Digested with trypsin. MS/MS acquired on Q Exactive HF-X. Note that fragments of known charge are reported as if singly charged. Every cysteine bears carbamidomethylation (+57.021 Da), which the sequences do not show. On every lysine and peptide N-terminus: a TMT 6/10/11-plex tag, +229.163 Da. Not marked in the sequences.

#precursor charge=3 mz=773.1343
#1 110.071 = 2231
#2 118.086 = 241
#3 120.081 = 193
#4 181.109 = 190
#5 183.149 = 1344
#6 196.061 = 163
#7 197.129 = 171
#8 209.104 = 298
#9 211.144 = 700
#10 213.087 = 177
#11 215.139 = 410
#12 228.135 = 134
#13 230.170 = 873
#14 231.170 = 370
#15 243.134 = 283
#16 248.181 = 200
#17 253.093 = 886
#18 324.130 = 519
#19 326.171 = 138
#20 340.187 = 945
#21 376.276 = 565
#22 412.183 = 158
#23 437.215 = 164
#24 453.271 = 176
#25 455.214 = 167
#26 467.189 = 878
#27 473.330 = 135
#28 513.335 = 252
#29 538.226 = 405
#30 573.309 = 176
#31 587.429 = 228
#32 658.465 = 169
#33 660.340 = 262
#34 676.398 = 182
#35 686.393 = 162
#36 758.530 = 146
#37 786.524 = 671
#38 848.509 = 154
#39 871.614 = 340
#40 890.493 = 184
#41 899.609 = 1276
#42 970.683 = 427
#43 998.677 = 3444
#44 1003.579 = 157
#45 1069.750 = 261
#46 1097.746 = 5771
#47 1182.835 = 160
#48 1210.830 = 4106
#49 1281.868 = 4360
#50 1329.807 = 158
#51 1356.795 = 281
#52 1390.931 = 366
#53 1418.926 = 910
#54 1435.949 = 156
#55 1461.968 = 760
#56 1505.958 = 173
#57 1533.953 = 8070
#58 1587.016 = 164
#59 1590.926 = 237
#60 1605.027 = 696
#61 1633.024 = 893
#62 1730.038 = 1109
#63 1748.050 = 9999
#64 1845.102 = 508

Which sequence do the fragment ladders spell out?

Converting the precursor at m/z 773.1343 (3+) to neutral mass gives 2316.381 Da.

The b series is read from the N-terminus and starts from a proton (1.007):
b1 587.429: +586.422 = K(+229.16) with the terminal +229.16
b2 658.465: +71.036 = A
b3 786.524: +128.059 = Q
b4 899.609: +113.085 = L/I
b5 998.677: +99.068 = V
b6 1097.746: +99.069 = V
b7 1210.830: +113.084 = L/I
b8 1281.868: +71.038 = A
b9 1418.926: +137.058 = H
b10 1533.953: +115.027 = D
b11 1633.024: +99.071 = V
b12 1748.050: +115.026 = D
b13 1845.102: +97.052 = P
From the last b ion to the whole peptide (MH+, less water): 454.28 = a gap, not read here

These singly charged ions give only part of the sequence: KAQLVVLAHDVDP<gap 454.28>. L is written for L/I.

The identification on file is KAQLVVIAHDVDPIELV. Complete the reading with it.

454.28 = IELV (calculated 454.279)
Its calculated mass is 2316.382 Da, and the precursor gives 2316.381.

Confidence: 99%
Annotated peaks: 110.071 immonium H, 118.086 y1, 181.109 internal AH-CO, 183.149 internal PI-CO, 209.104 internal AH, 211.144 internal PI, 213.087 internal DP, 215.139 internal IE-CO, 230.170 tag ion, 231.170 y2, 243.134 internal IE, 253.093 internal HD, 324.130 internal AHD, 326.171 internal DPI, 340.187 internal PIE, 437.215 internal IAHD, 453.271 internal PIEL, 455.214 internal DPIE, 467.189 internal HDVD, 587.429 b1, 658.465 b2, 758.530 a3, 786.524 b3, 871.614 a4, 899.609 b4, 970.683 a5, 998.677 b5, 1069.750 a6, 1097.746 b6, 1182.835 a7, 1210.830 b7, 1281.868 b8, 1390.931 a9, 1418.926 b9, 1505.958 a10, 1533.953 b10, 1605.027 a11, 1633.024 b11, 1730.038 b12-H2O, 1748.050 b12, 1845.102 b13